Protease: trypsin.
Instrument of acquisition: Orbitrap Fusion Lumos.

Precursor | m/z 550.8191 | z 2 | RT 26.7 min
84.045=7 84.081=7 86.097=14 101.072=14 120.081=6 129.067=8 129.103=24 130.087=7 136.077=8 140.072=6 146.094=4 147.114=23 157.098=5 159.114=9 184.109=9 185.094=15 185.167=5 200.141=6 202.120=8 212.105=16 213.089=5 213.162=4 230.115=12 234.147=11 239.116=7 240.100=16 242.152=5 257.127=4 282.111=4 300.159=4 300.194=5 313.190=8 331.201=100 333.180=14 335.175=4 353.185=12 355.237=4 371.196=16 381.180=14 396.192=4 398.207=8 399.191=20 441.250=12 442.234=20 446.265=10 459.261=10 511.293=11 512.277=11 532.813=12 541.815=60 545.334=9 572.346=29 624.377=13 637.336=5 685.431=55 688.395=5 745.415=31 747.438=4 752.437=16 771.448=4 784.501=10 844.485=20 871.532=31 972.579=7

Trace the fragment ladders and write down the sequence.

Given a precursor m/z of 550.8191 and a charge of 2+, the neutral mass equals 1099.624 Da.

y series | from C-terminus | start H2O + H+ (19.018):
y1 147.114: +128.096 = K
y2 234.147: +87.033 = S
y3 331.201: +97.054 = P
y4 459.261: +128.060 = Q
y5 572.346: +113.085 = L/I
y6 685.431: +113.085 = L/I
y7 784.501: +99.070 = V
y8 871.532: +87.031 = S
y9 972.579: +101.047 = T
Delta mass, final y ion to intact peptide (MH+): 128.05 = Q

The matching peptide is QTSVLLQPSK; 1099.624 Da is its calculated mass. Caveat: nothing in these steps tells L from I.

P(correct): 0.99
Fragment annotation:
| m/z | ion |
|---|---|
| 147.114 | y1 |
| 234.147 | y2 |
| 331.201 | y3 |
| 459.261 | y4 |
| 572.346 | y5 |
| 685.431 | y6 |
| 784.501 | y7 |
| 871.532 | y8 |
| 972.579 | y9 |
| 230.115 | b2 |
| 129.103 | y1-H2O |
| 130.087 | y1-NH3 |
| 313.190 | y3-H2O |
| 441.250 | y4-H2O |
| 442.234 | y4-NH3 |
| 212.105 | b2-H2O |
| 213.089 | b2-NH3 |
| 398.207 | b4-H2O |
| 399.191 | b4-NH3 |
| 511.293 | b5-H2O |
| 512.277 | b5-NH3 |
| 624.377 | b6-H2O |
| 752.437 | b7-H2O |
| 101.072 | a1 |
| 202.120 | a2 |
| 541.815 | parent-H2O^2+ |
| 157.098 | int. PS-CO |
| 185.094 | int. PS |
| 185.167 | int. VL-CO |
| 213.162 | int. VL |
| 242.152 | int. LQ |
| 300.194 | int. SVL |
| 355.237 | int. LLQ |
| 84.045 | imm Q-NH3 |
| 84.081 | imm K-NH3 |
| 86.097 | imm L/I |